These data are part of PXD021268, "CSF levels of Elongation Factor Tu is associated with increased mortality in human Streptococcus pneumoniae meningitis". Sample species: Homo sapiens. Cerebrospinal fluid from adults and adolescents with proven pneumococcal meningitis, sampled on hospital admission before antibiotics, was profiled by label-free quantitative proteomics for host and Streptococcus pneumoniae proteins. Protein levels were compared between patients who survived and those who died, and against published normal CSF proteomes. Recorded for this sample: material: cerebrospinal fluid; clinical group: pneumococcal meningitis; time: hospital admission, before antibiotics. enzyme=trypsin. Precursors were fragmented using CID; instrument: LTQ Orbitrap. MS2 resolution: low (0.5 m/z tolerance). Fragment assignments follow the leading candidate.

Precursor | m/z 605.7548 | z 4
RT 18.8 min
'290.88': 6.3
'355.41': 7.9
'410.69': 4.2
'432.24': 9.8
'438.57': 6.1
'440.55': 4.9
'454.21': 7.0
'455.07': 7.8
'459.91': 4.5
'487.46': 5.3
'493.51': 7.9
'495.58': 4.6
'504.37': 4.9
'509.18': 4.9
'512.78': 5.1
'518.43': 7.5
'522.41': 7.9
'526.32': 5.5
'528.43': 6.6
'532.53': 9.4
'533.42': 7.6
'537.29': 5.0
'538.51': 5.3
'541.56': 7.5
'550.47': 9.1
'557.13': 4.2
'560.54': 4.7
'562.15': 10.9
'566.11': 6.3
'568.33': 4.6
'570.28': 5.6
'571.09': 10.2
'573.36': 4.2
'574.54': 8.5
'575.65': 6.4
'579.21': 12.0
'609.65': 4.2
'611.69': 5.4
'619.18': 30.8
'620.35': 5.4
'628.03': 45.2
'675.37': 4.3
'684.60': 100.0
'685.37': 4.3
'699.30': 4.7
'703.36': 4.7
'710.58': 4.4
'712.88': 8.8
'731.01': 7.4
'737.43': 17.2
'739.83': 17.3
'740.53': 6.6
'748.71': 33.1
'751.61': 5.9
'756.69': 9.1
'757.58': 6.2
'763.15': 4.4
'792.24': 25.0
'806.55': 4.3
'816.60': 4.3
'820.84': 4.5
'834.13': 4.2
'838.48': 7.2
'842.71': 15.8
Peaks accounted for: 562.15 (y15^3); 628.03 (y11^2); 684.60 (y12^2); 737.43 (b6); 739.83 (y13-NH3^2 or y13-H2O^2); 748.71 (y13^2); 792.24 (y14^2 or y7-NH3); 838.48 (b7); 842.71 (y15^2)
Possible identities: {"[Carbamidomethyl]-GKDSYETSQLDDQSAETHSHK": "toss-up", "GKDSYE[Carbamidomethyl]TSQLDDQSAETHSHK": "long shot", "GKD[Carbamidomethyl]SYETSQLDDQSAETHSHK": "long shot"}
The doubt is over which residue is modified.
Precursor neutral mass: 2418.990 Da